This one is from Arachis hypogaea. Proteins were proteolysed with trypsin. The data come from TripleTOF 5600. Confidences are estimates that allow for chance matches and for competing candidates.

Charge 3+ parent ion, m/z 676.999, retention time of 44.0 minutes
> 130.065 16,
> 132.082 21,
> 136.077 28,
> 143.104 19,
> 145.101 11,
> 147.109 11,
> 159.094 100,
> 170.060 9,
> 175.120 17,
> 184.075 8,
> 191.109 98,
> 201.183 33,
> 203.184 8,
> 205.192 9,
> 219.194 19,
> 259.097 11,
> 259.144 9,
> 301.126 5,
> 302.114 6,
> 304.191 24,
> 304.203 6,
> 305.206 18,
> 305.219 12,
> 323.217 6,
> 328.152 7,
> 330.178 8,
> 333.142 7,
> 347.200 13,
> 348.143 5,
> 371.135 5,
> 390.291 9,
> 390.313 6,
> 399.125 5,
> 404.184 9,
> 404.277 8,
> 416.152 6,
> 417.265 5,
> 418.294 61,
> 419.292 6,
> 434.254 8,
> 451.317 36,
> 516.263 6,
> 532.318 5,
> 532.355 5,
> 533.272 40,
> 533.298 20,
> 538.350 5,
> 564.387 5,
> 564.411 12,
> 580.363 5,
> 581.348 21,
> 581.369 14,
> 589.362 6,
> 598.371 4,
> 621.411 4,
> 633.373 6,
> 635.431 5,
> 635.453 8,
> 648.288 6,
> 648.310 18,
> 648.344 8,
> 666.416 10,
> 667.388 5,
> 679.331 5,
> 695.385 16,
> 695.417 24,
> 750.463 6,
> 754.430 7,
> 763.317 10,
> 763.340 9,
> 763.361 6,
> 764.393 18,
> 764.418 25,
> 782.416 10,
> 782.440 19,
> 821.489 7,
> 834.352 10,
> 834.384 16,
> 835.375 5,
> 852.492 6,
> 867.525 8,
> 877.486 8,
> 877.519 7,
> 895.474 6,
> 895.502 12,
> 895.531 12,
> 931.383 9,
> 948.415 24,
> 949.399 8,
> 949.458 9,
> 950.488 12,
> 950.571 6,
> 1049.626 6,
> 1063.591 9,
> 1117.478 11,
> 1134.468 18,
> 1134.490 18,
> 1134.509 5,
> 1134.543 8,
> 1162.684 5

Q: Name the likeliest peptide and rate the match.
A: (itraq8)-IYNSLWNADDWATR
Est. probability: 0.99

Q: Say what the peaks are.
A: 175.120 is y1 +R; 347.200 is y3 +AT; 648.310 is y5 +DW; 763.340 is y6 +D; 834.384 is y7 +A; 948.415 is y8 +N; 1134.490 is y9 +W; 418.294 is b1 +(itraq8)-I; 581.369 is b2 +Y; 782.440 is b4 +NS; 895.531 is b5 +L; 259.144 is y2-NH3; 330.178 is y3-NH3; 516.263 is y4-NH3; 931.383 is y8-NH3; 1117.478 is y9-NH3; 764.418 is b4-H2O; 877.519 is b5-H2O; 1063.591 is b6-H2O; 867.525 is a5; 136.077 is immonium Y; 159.094 is immonium W

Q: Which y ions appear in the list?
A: y1, y3, y5, y6, y7, y8 and y9.